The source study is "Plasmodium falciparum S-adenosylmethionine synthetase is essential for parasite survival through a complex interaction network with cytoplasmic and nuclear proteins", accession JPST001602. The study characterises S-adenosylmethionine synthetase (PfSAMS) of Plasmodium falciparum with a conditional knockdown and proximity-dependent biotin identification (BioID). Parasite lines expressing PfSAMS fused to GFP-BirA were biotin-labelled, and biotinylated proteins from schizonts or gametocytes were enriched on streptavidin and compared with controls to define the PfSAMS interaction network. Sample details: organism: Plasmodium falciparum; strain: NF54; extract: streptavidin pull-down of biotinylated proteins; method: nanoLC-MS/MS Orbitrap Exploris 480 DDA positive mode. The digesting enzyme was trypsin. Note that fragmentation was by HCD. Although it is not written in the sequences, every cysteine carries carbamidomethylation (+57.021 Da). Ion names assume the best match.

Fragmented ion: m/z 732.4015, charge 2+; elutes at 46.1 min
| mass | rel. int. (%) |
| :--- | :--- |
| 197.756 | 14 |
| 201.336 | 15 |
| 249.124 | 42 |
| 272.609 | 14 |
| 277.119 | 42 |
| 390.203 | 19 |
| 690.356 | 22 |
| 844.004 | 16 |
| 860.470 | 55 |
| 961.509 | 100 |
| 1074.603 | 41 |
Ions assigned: y5 at 690.36, y7 at 860.47, y8 at 961.51, y9 at 1074.60, b2 at 277.12, b3 at 390.20, a2 at 249.12
Hits:
1. EFLITGILCELR 90%
Chemical formula: C66H110N16O19S
Intensity explained: 85%
Cleavages seen: 5 of 11
Measured neutral mass: 1462.788 Da
Order not shown by the fragments: E1-F2, G6-I7, L8-R12